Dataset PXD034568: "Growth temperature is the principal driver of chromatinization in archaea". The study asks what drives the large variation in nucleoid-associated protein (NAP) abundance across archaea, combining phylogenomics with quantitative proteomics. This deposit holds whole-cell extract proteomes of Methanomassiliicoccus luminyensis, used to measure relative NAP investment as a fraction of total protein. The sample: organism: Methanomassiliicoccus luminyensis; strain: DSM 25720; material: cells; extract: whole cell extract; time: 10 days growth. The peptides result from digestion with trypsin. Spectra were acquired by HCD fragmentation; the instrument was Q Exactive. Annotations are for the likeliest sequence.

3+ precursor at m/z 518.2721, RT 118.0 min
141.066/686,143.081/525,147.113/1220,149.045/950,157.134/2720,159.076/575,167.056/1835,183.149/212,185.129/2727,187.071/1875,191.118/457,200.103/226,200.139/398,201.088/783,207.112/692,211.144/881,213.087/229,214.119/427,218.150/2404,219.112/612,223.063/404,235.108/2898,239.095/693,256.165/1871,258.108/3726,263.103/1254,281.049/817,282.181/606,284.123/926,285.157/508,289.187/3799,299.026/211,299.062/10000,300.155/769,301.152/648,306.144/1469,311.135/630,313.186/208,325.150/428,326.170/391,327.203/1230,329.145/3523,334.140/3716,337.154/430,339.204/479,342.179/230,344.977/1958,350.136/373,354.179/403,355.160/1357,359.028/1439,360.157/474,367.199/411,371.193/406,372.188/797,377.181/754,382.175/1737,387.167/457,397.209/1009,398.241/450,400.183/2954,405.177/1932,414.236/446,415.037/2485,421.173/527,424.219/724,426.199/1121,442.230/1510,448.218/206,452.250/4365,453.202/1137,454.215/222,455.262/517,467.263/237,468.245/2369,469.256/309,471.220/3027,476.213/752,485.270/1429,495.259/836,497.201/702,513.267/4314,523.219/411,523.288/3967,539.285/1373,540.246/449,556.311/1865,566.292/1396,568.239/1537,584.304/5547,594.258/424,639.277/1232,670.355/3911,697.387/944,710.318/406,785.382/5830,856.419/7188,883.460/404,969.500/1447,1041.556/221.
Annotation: [(147.113, "y1 +K"), (218.150, "y2 +A"), (289.187, "y3 +A"), (452.250, "y4 +Y"), (523.288, "y5 +A"), (670.355, "y6 +F"), (785.382, "y7 +D"), (856.419, "y8 +A"), (969.500, "y9 +I"), (185.129, "b2 +LA"), (256.165, "b3 +A"), (313.186, "b4 +G"), (442.230, "b5 +E"), (513.267, "b6 +A"), (584.304, "b7 +A"), (697.387, "b8 +I"), (883.460, "b10 +AD"), (200.139, "y2-H2O"), (424.219, "b5-H2O"), (495.259, "b6-H2O"), (566.292, "b7-H2O"), (157.134, "a2"), (414.236, "a5"), (485.270, "a6"), (556.311, "a7"), (200.103, "internal-AAG"), (258.108, "internal-AGE"), (300.155, "internal-IAD"), (306.144, "internal-AYA"), (327.203, "internal-AAIA"), (329.145, "internal-AAGE"), (334.140, "internal-ADF"), (371.193, "internal-AIAD"), (377.181, "internal-AYAA"), (382.175, "internal-FAY"), (405.177, "internal-ADFA"), (497.201, "internal-DFAY")]
Putative peptide: LAAGEAAIADFAYAAK (prob. 0.99)
PTMs: none
Molecular formula: C71H109N17O22
Mass error: +0.7 ppm
Backbone bonds with an ion: 14 of 15
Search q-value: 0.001
Observed mass: 1551.794 Da
Residues the ladder does not order: L1-A2